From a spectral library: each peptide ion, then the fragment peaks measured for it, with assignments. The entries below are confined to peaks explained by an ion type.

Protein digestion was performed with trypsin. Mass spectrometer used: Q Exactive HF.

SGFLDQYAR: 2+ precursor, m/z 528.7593
120.081	100	immonium F
136.076	7	immonium Y
145.060	3	b2+
158.092	4	y1-NH3+
175.118	10	y1+
246.155	4	y2+
292.129	9	b3+
392.193	4	y3-NH3+
407.157	3	internal-DQY
409.218	5	y3+
537.277	22	y4+
652.303	30	y5+
765.387	19	y6+
Estimated confidence: 0.99